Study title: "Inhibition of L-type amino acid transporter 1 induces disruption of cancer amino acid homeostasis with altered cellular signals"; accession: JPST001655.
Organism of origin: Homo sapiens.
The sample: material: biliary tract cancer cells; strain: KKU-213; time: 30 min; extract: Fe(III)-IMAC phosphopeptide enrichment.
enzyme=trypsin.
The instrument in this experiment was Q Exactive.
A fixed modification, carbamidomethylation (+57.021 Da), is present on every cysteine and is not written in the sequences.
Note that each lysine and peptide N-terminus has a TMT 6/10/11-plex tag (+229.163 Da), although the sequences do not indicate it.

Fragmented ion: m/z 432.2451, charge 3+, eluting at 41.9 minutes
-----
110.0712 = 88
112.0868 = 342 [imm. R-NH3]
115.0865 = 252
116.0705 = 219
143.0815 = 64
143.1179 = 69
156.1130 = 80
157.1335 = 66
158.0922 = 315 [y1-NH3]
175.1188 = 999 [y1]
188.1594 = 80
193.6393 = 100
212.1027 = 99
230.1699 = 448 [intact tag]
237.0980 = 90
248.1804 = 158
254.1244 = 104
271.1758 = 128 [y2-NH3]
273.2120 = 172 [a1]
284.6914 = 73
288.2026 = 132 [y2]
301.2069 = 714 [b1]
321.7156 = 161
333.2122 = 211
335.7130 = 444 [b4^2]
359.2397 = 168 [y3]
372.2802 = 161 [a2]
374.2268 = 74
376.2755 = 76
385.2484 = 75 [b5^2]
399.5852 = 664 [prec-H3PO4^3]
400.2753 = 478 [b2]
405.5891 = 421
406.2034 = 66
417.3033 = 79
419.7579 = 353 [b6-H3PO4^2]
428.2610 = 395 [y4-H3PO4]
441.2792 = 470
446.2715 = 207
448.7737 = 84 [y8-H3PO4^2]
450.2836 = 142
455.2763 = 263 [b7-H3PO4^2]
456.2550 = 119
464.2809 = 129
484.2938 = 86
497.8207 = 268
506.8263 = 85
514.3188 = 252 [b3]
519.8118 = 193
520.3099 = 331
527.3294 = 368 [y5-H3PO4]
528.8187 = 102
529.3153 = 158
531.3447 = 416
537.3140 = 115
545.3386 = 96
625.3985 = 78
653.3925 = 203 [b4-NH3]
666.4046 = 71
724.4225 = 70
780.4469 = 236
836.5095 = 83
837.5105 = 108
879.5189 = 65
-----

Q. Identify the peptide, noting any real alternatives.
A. AVNRVS[Phospho]AIR
Chance of being right: 99%

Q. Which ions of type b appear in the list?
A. b1, b2, b3, b4 and b5.

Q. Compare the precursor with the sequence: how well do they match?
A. The theoretical value, m/z 432.2447, yields a relative error of +1.0 ppm.

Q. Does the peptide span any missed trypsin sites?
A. n = 1; after R4.